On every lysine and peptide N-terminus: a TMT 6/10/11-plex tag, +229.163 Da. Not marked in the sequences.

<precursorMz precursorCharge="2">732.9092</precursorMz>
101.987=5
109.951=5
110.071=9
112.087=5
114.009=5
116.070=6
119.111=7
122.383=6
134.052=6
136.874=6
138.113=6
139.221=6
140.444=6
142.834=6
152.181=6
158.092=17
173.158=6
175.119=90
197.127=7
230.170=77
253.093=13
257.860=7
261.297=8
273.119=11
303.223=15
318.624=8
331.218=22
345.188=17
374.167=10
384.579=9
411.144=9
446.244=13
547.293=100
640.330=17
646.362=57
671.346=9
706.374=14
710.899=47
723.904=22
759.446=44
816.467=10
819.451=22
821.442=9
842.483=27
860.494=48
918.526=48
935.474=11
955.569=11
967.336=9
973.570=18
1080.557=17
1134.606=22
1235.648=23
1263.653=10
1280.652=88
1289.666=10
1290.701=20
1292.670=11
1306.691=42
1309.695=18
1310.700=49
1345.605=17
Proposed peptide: TTDVLTITTDR
Estimated probability: 99%
Modifications: only the fixed ones
Molecular formula: C59[13C]4H110N15[15N]O23
Precursor mass error: +0.3 ppm
Intensity explained: 55%
Bonds covered: 7 of 10
Source protein: Mitochondrial ribosomal protein S35 (MRPS35, A0A8C0T548)
Position in protein: 203-213
Order not fixed by the main ion series: T2-D3, T8-D10
Assigned peaks: 547.293 (b3+), 175.119 (y1+), 230.170 (whole tag), 646.362 (b4+), 918.526 (y8+), 860.494 (b6+), 759.446 (b5+), 842.483 (b6-H2O+), 819.451 (y7+), 331.218 (b1+), 723.904 (parent-H2O++), 1134.606 (y10+), 1290.701 (b10+), 973.570 (b7+), 158.092 (y1-NH3+), 303.223 (a1+), 706.374 (y6+), 273.119 (y2-NH3+), 955.569 (b7-H2O+), 374.167 (y3-NH3+), 112.087 (imm R-NH3)

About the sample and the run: The biological material was derived from Canis lupus familiaris. Sample details: strain: MDCK-II. The peptides come from proteins digested with trypsin. The mass spectrometer used for acquisition was Orbitrap Fusion Lumos.